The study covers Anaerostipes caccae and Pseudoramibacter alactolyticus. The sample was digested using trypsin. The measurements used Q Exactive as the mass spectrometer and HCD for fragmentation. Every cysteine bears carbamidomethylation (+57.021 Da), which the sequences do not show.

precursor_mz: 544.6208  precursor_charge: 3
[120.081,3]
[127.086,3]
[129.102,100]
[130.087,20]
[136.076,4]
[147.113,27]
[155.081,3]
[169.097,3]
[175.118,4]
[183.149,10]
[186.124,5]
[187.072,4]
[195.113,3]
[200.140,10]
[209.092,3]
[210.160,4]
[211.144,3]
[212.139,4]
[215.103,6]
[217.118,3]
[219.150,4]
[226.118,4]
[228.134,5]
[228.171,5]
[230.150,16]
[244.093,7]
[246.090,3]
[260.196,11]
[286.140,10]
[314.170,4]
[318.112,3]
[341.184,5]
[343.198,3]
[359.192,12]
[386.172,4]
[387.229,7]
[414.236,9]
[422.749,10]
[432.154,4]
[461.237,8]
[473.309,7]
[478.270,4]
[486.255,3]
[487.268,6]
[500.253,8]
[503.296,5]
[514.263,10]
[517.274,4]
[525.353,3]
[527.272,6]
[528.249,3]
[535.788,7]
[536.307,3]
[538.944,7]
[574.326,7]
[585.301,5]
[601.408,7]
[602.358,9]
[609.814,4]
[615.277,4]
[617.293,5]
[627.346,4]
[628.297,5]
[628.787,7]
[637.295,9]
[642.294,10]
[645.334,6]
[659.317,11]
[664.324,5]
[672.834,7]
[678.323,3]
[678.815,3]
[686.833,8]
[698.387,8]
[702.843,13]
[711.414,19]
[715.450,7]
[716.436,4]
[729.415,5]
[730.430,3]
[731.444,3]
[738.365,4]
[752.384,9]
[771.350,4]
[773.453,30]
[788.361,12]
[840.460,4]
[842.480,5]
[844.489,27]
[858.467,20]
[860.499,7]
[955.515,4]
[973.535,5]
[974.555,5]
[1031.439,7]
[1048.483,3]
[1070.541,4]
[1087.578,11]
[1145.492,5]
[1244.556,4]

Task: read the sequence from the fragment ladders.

A neutral mass of 1630.841 Da follows from the precursor at m/z 544.6208 with charge 3+.

y series, C-terminal end first, starting from the mass of water plus a proton (19.018):
y1 147.113: +128.095 = K
y2 260.196: +113.083 = L/I
y4 473.309: +213.113 = a gap consistent with G + R, or N + V
y5 601.408: +128.099 = K
y6 716.436: +115.028 = D
y7 773.453: +57.017 = G
y8 844.489: +71.036 = A
y9 973.535: +129.046 = E
y10 1087.578: +114.043 = N
What remains between the final y ion and the whole peptide (MH+)? 544.27 = a gap that this step does not resolve

b ions: N-terminus first, starting mass one proton (1.007):
b2 228.171: +227.164 = a gap consistent with K + V
b3 343.198: +115.027 = D
b4 414.236: +71.038 = A
b6 659.317: +245.081 = a gap consistent with M + N
b7 788.361: +129.044 = E
b? 1031.439: +243.078 = a gap consistent with D + Q, or E + N

b 414.236 plus y 1087.578 differs from the neutral mass plus two protons by 131.04 = M

Together the steps give [227.164]DAMNEAGDK[213.113]LK, with each open stretch written as its mass. Leu and Ile weigh the same, so both are written L.

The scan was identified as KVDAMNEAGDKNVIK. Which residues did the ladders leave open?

227.164 Da is KV, whose residues add up to 227.163.
213.113 Da is NV, whose residues add up to 213.111.
Whole peptide: calculated 1630.835 Da, measured 1630.841.

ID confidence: confident, 99%
Peak labels: 129.102 [y1-H2O+]; 130.087 [y1-NH3+]; 147.113 [y1+]; 187.072 [DA internal]; 210.160 [b2-H2O+]; 211.144 [b2-NH3+]; 215.103 [VD internal]; 228.171 [b2+]; 244.093 [NE internal]; 246.090 [MN internal]; 260.196 [y2+]; 286.140 [VDA internal]; 318.112 [DAM internal]; 343.198 [b3+]; 386.172 [b7-NH3++]; 387.229 [y7++]; 414.236 [b4+]; 422.749 [y8++]; 432.154 [DAMN internal]; 473.309 [y4+]; 478.270 [y9-H2O++]; 487.268 [y9++]; 527.272 [b5-H2O+]; 528.249 [b5-NH3+]; 538.944 [p-NH3+++]; 601.408 [y5+]; 609.814 [y11++]; 628.297 [b12-H2O++]; 628.787 [b12-NH3++]; 637.295 [b12++]; 642.294 [b6-NH3+]; 645.334 [y12++]; 659.317 [b6+]; 678.323 [b13-NH3++]; 686.833 [b13++]; 702.843 [y13++]; 716.436 [y6+]; 752.384 [y14++]; 773.453 [y7+]; 788.361 [b7+]; 844.489 [y8+]; 955.515 [y9-H2O+]; 973.535 [y9+]; 1031.439 [b10+]; 1070.541 [y10-NH3+]; 1087.578 [y10+]